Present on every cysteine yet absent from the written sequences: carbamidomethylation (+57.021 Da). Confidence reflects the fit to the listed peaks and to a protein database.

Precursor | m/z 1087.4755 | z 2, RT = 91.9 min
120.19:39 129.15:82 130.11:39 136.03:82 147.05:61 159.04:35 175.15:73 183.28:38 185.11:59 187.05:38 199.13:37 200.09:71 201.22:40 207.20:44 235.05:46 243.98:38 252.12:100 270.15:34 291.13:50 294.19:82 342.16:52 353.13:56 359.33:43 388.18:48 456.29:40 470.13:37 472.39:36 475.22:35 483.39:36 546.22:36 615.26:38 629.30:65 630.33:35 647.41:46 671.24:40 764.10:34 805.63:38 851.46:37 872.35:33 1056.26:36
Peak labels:
m/z 120.19: Imm-F
m/z 129.15: y1-H2O
m/z 136.03: Imm-Y
m/z 147.05: y1
m/z 235.05: b2-NH3
m/z 252.12: b2
m/z 294.19: y2
m/z 353.13: b3
m/z 629.30: y5
m/z 630.33: y5 13C
m/z 647.41: b5
Best match: HNTFFQM[Oxidation]AGNFSFGDYFK
P(correct): 90%
Modified residues: oxidation on M7
Precursor error: +0.0 ppm
Share of listed intensity explained: 36%
Bond coverage: 6 of 17
Protein match: Alanine--tRNA ligase (alaS, A0QWQ4)
Protein positions: 80-97
Precursor neutral mass: 2172.936 Da
Stretches of unproven order: H1-N2, Q6-F13, G14-Y16

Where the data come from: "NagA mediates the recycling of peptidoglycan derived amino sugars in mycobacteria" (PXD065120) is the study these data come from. Organism of origin: Mycolicibacterium smegmatis. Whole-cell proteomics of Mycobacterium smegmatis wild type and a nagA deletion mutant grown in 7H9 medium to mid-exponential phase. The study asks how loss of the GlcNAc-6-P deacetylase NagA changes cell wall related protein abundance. Experimental condition: material: whole cells; medium: Middlebrook 7H9; time: mid-exponential phase (OD600 0.8); genotype: wild type. Enzyme: trypsin. Instrument: Orbitrap Fusion. Fragment tolerance: 0.5 m/z.